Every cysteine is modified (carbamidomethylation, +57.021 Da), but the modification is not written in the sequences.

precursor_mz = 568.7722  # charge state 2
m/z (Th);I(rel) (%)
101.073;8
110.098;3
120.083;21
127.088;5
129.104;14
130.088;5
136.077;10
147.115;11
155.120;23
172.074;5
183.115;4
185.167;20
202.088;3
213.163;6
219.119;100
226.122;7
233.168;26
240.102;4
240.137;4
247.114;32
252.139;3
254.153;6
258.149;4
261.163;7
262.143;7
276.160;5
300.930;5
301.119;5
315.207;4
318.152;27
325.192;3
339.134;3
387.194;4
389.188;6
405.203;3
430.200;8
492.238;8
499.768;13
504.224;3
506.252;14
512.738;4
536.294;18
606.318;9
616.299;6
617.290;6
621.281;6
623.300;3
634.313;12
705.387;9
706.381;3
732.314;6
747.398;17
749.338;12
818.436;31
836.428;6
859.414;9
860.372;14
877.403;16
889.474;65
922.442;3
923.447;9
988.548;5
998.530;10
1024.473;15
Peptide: GNEMVSSGEVK
Chance of being right: 0.80
Next best: -
Measured neutral mass: 1135.530 Da
Identified fragments: {"147.12": "y1", "606.32": "y6", "705.39": "y7", "836.43": "y8", "172.07": "b2", "301.12": "b3", "129.10": "y1-H2O", "130.09": "y1-NH3"}

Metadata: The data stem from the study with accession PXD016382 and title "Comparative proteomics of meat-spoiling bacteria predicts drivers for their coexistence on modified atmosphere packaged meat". The sample: material: bacterial cells; medium: meat simulation medium; time: exponential growth phase. Proteolysis was carried out with trypsin. Setup: Q Exactive HF-X, HCD.